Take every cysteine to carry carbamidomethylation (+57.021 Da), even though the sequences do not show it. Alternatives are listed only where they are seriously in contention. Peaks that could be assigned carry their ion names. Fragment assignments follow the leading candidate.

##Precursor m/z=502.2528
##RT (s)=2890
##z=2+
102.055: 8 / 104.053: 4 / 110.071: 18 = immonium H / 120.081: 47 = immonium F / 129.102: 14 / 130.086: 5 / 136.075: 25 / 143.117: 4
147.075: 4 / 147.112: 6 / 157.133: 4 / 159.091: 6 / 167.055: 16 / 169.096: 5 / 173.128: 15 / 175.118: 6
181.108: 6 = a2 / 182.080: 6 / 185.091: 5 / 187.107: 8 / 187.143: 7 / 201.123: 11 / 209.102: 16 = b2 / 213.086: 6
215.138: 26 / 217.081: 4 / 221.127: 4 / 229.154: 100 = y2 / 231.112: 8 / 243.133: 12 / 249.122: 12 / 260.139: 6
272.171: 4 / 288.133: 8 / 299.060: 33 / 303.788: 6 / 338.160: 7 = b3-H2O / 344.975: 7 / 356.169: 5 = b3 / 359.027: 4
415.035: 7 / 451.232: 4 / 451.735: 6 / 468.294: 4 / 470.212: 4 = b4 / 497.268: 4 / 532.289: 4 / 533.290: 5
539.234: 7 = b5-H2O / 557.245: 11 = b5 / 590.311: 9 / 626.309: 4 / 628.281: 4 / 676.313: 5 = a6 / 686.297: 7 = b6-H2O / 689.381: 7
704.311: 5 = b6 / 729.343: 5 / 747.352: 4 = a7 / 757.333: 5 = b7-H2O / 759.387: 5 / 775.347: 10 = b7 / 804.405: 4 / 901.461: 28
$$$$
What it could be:
  HAFNSFAPL, near certain
Modified residues: none; Calculated mass: 1002.4923 Da; Mass error: -1.3 ppm; From protein: Skeletal aspartic acid-rich protein 2-like isoform X1 (LOC116300756, A0A6P8IFK8); Location: 88-96; Precursor neutral mass: 1002.491 Da; Residues whose order the peaks leave open: H1-A2, P8-L9

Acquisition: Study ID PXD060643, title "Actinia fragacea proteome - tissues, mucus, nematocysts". Source organism: Actinia fragacea. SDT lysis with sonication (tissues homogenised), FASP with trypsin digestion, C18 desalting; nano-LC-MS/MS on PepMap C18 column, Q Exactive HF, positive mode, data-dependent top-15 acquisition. Recorded for this sample: extract: SDT buffer protein extract, trypsin digest. Proteins were cut into peptides with trypsin. Which instrument and fragmentation? Q Exactive HF and HCD.